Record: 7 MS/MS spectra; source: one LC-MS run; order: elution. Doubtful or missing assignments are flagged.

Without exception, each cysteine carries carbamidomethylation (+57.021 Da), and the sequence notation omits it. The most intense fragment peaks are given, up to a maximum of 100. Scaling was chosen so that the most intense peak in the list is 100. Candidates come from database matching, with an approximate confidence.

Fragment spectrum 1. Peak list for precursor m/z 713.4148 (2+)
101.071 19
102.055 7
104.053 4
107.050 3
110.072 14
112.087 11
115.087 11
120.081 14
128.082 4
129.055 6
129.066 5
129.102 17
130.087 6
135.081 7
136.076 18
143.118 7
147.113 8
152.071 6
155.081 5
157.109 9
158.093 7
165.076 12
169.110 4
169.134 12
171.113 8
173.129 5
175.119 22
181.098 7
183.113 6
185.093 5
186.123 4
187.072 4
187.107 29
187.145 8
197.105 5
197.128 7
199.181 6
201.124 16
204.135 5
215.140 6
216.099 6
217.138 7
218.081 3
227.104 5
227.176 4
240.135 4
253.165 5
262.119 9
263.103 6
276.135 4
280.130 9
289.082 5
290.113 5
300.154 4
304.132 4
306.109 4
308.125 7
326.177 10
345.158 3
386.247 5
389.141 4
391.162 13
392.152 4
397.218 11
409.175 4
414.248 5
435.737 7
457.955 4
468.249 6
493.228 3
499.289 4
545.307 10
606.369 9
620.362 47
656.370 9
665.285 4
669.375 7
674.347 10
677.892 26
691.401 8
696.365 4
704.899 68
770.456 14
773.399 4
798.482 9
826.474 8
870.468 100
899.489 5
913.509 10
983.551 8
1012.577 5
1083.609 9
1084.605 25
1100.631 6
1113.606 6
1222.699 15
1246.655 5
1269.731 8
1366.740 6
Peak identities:
y2 187.107
y8 770.456
y9 899.489
y10 1012.577
y11 1113.606
y13 1269.731
b4 414.248
b6 656.370
b8 826.474
b9 913.509
b11 1083.609
b12^2 620.362
y3-17 326.177
b2-17 197.105
b4-17 397.218
b7-17 696.365
b12-17 1222.699
a4 386.247
a8 798.482
precursor-17^2 704.899
int LEG 300.154
imm(E) 102.055
imm(R-17) 112.087
What it could be:
- RGVTLEGISGLRPA (prob. 99%)

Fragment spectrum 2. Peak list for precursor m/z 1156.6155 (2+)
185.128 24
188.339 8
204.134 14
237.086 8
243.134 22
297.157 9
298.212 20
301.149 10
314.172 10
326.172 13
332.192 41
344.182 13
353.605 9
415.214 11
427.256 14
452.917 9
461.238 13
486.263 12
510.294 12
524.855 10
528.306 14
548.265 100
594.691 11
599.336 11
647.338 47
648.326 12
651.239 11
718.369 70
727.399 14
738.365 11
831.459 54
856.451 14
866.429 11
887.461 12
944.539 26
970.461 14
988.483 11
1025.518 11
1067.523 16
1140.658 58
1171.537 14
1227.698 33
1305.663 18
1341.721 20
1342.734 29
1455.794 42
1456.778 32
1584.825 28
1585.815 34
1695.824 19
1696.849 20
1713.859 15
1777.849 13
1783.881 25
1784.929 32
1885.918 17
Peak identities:
y2 204.134
y4 332.192
y5 461.238
y6 548.265
y7 647.338
y8 718.369
y9 831.459
y10 944.539
y12 1140.658
y13 1227.698
y14 1341.721
y15 1455.794
y16 1584.825
b2 185.128
b3 298.212
b4 427.256
b5 528.306
b6 599.336
b7 727.399
b8 856.451
b11 1171.537
y17-17 1695.824
b5-18 510.294
int LE 243.134
int TAQ 301.149
int LET-18 326.172
int LET 344.182
y14 isotope 1342.734
What it could be:
- AILETAQENNSPVILAVSEGAGK with an M+1 precursor (prob. 55%)
- AILETAQENN[Deamidated]SPVILAVSEGAGK (prob. 25%)
- AILETAQEN[Deamidated]NSPVILAVSEGAGK (prob. 15%)
Either deamidation, or the instrument picked a heavier isotope.

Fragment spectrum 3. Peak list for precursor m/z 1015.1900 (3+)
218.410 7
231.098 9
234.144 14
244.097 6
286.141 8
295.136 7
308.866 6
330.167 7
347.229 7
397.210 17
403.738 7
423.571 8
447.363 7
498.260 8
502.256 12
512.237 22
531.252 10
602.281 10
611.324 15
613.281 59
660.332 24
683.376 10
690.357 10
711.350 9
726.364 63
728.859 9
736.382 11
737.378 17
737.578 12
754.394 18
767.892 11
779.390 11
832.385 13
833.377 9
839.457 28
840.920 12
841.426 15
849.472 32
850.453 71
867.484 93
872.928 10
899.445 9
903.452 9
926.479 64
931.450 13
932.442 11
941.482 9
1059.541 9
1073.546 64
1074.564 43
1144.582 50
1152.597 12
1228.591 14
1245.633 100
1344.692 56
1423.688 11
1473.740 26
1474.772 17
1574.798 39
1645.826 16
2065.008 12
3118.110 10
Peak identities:
y2 234.144
y3 397.210
y4 512.237
y5 613.281
y6 726.364
y7 839.457
y8 926.479
y9 1073.546
y10 1144.582
y11 1245.633
y12 1344.692
y13 1473.740
y13^2 737.378
y14 1574.798
y15 1645.826
b7 754.394
b8 867.484
b11 1152.597
b18^2 899.445
y11-17 1228.591
y13-17^2 728.859
y14-17^2 779.390
b7-18 736.382
b8-18 849.472
b8-17 850.453
b12-18^2 611.324
b14-18^2 690.357
b17-18^2 840.920
b19-17^2 941.482
int TE 231.098
int TEV 330.167
b17-18^2 isotope 841.426
What it could be:
- QKAHFAAIPSTSGTATEVTAFSIITDYSK with an M+1 precursor (prob. 99%)

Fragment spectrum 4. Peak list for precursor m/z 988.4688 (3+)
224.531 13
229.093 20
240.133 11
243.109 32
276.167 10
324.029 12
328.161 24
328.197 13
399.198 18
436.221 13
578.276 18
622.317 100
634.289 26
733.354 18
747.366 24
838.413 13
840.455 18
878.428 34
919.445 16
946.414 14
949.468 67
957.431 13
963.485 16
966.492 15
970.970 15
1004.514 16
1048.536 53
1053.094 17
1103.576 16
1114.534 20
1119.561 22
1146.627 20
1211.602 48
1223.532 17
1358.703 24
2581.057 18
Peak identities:
y5 622.317
y7 878.428
y8 949.468
y9 1048.536
y10 1211.602
b3 243.109
b6 634.289
b7 747.366
b11 1223.532
y6-17 733.354
int AQQ 328.161
What it could be:
- GGQIDYIMTDEPVANFYVAQQPNTYK with an M+1 precursor (prob. 80%)
- GGQIDYIMTDEPVAN[Deamidated]FYVAQQPNTYK (prob. 10%)
Either deamidation, or the instrument picked a heavier isotope.

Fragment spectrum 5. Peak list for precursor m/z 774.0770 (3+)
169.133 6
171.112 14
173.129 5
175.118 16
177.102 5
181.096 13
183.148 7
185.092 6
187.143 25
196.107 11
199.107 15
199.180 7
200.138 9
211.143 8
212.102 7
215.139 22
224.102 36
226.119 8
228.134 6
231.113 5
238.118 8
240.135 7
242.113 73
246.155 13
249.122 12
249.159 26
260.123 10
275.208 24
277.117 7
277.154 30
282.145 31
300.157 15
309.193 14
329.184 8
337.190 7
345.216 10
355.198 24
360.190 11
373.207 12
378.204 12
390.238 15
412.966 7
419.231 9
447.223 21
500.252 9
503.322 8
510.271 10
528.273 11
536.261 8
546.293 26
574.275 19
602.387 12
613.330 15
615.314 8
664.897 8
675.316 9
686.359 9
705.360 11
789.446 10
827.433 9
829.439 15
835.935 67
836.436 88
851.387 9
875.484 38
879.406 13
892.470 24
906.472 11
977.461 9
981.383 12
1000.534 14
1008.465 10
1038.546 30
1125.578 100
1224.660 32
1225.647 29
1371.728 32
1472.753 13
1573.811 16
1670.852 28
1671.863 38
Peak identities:
y2 275.208
y3 390.238
y4 503.322
y5 602.387
y8 875.484
y9 1038.546
y10 1125.578
y11 1224.660
y12 1371.728
y12^2 686.359
y13 1472.753
y14 1573.811
y15 1670.852
y15^2 835.935
y16^2 892.470
b3 260.123
b4 373.207
y15-17^2 827.433
b3-18 242.113
b4-18 355.198
b8-18 829.439
a4 345.216
int PT-28 171.112
int PT-18 181.096
int IP-28 183.148
int TL-28 187.143
int PT 199.107
int IP 211.143
int TL 215.139
int TF-18 231.113
int TF 249.122
int LY-28 249.159
int LY 277.154
int PTT-18 282.145
int PTT 300.157
int TLY-18 360.190
int TLY 378.204
int PTTF 447.223
int PTTFV 546.293
y15^2 isotope 836.436
y15 isotope 1671.863
What it could be:
- GTTLYIPTTFVSYSGEVLDKK with an M+1 precursor (prob. 99%)

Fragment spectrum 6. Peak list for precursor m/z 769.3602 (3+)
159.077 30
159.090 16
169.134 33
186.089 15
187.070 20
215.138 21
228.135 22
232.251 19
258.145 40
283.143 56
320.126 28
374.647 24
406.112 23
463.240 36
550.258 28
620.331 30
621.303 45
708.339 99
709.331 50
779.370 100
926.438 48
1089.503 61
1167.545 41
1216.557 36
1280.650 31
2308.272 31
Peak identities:
y4 463.240
y5 550.258
y6 621.303
y7 708.339
y8 779.370
y9 926.438
y10 1089.503
b11 1216.557
a2 283.143
int AS 159.077
int GQ 186.089
int DGF 320.126
What it could be:
- FYDGFVFGSPVYFASASGQMK with an M+1 precursor (prob. 90%)

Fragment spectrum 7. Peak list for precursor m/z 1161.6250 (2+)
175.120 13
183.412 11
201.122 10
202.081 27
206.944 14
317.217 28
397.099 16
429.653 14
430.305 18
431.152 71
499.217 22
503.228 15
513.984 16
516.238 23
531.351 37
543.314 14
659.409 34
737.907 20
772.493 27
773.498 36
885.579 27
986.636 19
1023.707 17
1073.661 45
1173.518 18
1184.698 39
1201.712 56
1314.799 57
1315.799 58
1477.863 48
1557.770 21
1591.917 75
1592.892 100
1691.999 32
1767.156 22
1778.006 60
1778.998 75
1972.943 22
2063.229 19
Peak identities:
y3 317.217
y4 430.305
y5 531.351
y6 659.409
y7 772.493
y8 885.579
y9 986.636
y10 1073.661
y11 1201.712
y12 1314.799
y13 1477.863
y14 1591.917
y16 1778.006
b2 202.081
b4 431.152
y11-17 1184.698
int LS 201.122
y7 isotope 773.498
y12 isotope 1315.799
y16 isotope 1778.998
What it could be:
- SNNDLSVNYLQSTLLQTLGLK with an M+1 precursor (prob. 98%)

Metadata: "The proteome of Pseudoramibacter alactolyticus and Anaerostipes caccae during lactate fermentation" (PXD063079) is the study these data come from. The study's record names Anaerostipes caccae and Pseudoramibacter alactolyticus. Mid-exponential cell pellets lysed by bead beating in deoxycholate/B-PER, TCA precipitation, reduction/alkylation, trypsin digestion, C18 tip cleanup; label-free nanoLC-MS/MS on Q Exactive, C18, positive mode, Top10 DDA. Recorded for this sample: material: cells; time: mid-exponential phase. Peptides were generated by digestion with trypsin. Note that the data were acquired on Q Exactive with HCD fragmentation.